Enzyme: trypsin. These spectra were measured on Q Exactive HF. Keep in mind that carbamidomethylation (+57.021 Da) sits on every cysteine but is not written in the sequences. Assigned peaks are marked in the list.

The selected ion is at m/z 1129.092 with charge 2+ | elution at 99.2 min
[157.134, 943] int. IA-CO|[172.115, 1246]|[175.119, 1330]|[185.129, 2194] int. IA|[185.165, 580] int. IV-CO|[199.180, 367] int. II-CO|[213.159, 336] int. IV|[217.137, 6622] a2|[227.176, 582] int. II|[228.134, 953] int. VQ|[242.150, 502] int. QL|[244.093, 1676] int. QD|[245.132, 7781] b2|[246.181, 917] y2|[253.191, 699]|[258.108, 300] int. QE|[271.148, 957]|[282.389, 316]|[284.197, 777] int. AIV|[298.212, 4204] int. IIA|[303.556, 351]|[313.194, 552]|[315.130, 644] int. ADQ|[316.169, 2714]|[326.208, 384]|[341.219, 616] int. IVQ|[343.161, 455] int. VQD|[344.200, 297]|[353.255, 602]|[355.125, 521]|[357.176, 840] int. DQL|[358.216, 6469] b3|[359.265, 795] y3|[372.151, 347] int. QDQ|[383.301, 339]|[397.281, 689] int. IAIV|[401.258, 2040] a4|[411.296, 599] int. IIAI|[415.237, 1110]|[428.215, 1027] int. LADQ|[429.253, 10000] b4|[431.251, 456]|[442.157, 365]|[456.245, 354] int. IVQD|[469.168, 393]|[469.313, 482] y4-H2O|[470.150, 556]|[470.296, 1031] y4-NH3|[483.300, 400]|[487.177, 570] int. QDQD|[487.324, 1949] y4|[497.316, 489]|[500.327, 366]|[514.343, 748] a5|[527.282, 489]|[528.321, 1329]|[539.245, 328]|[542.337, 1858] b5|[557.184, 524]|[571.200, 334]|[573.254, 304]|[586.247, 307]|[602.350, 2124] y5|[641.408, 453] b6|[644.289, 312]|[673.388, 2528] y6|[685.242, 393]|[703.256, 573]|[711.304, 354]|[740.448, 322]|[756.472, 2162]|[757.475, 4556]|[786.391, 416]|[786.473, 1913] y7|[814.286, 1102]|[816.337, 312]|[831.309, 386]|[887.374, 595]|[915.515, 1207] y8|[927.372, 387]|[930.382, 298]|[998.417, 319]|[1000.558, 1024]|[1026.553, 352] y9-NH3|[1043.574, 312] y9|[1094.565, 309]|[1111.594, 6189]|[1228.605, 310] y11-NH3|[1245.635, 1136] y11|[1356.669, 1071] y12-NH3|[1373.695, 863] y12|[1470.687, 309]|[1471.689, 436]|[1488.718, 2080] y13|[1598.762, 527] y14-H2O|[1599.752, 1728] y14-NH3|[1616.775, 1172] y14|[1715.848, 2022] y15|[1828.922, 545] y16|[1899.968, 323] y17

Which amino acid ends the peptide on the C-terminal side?
K, that is, lysine.

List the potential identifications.
MIIAIVQDQDSQELADQLVK
Estimated probability: 0.99

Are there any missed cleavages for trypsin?
No, none.

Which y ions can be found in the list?
y2, y3, y4, y5, y6, y7, y8, y9, y11, y12, y13, y14, y15, y16 and y17.

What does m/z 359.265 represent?
m/z 359.265 is assigned as y3, that is, the last 3 residues (LVK), charge 1+.